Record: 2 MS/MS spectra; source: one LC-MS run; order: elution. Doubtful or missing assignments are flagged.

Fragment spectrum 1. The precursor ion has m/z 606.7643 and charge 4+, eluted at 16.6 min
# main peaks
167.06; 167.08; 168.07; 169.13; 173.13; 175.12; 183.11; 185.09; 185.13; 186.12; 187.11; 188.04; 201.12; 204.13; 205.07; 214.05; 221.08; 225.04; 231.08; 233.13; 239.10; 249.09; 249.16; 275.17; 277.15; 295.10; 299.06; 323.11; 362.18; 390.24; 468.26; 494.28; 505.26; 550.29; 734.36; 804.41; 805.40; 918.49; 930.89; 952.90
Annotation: 185.09 b2-CH4SO, 186.12 y2-H2O, 187.11 y2-NH3, 204.13 y2, 231.08 b2-H2O, 249.09 b2, 275.17 y3, 362.18 b3, 505.26 y5, 952.90 y18++
Call: TM(+15.99)ISAGGYADTRPVESNDTEAGK and a calcium ion in place of two protons (+37.947 Da), position not fixed by the fragments [0.40]; or anything else [0.60]

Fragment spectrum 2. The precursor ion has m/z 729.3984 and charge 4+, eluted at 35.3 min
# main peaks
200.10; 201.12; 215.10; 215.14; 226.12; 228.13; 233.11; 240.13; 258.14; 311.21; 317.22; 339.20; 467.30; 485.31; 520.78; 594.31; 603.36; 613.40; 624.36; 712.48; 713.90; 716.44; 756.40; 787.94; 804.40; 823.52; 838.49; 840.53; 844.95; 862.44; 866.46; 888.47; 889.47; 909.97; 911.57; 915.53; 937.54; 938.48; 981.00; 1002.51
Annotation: none
Call: none found

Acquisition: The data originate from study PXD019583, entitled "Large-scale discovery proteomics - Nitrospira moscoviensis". Taxonomy: Nitrospira moscoviensis. Sample conditions: strain: M-1; genome: NZ_CP011801.1; material: cells; medium: NOB mineral salts medium with nitrite; setting: membrane bioreactor, steady state; extract: membrane protein fraction (DDM solubilised). Proteins were proteolysed with trypsin. Note that the instrument was Q Exactive.